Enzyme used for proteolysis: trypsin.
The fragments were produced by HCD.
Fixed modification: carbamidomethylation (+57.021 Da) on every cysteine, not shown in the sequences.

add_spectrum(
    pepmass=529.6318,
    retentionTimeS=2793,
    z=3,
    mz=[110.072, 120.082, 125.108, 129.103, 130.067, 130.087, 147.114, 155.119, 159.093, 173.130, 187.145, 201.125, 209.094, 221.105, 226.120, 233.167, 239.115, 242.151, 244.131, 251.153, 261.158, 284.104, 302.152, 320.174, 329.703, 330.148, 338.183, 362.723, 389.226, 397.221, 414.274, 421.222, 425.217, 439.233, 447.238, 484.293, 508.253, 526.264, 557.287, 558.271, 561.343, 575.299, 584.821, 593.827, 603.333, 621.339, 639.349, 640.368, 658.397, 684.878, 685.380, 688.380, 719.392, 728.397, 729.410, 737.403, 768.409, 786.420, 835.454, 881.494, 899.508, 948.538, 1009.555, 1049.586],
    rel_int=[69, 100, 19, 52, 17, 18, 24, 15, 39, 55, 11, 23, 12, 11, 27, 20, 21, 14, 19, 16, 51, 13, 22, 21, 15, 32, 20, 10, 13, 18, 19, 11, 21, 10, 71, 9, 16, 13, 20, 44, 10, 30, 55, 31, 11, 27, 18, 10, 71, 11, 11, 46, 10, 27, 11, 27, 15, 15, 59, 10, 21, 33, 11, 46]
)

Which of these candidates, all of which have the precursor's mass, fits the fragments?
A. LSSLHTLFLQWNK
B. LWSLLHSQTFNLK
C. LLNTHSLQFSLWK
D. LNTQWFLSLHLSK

A, that is, LSSLHTLFLQWNK. The b and y ion matches total 13 for A, 3 for B, 2 for C and 3 for D.

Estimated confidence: almost certain, 99%
Annotated peaks:
| m/z | ion |
|---|---|
| 110.07 | imm H |
| 120.08 | imm F |
| 129.10 | y1-H2O |
| 130.09 | y1-NH3 |
| 147.11 | y1 |
| 159.09 | imm W |
| 173.13 | a2 |
| 201.13 | b2 |
| 221.11 | int. HT-H2O |
| 239.12 | int. HT |
| 242.15 | int. LQ |
| 244.13 | y2-NH3 |
| 251.15 | int. LH |
| 261.16 | y2 |
| 320.17 | int. SLH-H2O |
| 338.18 | int. SLH |
| 425.22 | int. SSLH |
| 439.23 | int. SLHT |
| 447.24 | y3 |
| 557.29 | y4-H2O |
| 558.27 | y4-NH3 |
| 575.30 | y4 |
| 584.82 | y9-H2O++ |
| 593.83 | y9++ |
| 621.34 | b6-H2O |
| 639.35 | b6 |
| 684.88 | y11-H2O++ |
| 685.38 | y11-H2O++ isotope |
| 688.38 | y5 |
| 728.40 | y12-H2O++ |
| 737.40 | y12++ |
| 835.45 | y6 |
| 881.49 | b8-H2O |
| 899.51 | b8 |
| 948.54 | y7 |
| 1049.59 | y8 |